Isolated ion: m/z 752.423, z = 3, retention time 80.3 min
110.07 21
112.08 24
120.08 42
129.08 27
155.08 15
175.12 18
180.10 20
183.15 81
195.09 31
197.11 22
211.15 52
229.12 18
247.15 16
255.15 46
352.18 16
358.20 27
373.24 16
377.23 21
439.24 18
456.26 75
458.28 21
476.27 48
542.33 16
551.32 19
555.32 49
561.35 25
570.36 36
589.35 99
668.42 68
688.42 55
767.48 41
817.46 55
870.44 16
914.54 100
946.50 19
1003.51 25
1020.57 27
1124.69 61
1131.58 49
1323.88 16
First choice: HGPIALVEEGQPIFVIVPSPR (confident)
Modified residues: none; Elemental formula: C105H167N27O28; Theoretical neutral mass: 2254.2474 Da; Intensity explained: 58%; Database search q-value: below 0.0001; Source protein: Glutamine--fructose-6-phosphate aminotransferase [isomerizing] (glmS, Q8NND3); Position in protein: 515-535; Organism: Corynebacterium glutamicum; Precursor neutral mass: 2254.247 Da; Stretches of unproven order: H1-A5, P12-I13, P18-P20
Peak annotations:
| m/z | ion |
|---|---|
| 120.08 | imm. F |
| 175.12 | y1 |
| 229.12 | internal VE |
| 456.26 | y4 |
| 476.27 | b5 |
| 555.32 | y5 |
| 561.35 | a6 |
| 589.35 | b6 |
| 668.42 | y6 |
| 688.42 | b7 |
| 767.48 | y7 |
| 817.46 | b8 |
| 914.54 | y8 |
| 946.50 | b9 |
| 1003.51 | b10 |
| 1124.69 | y10 |
| 1131.58 | b11 |

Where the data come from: The sample originates from Corynebacterium glutamicum ATCC 13032. Digestion was done with trypsin. Acquired on TripleTOF 6600.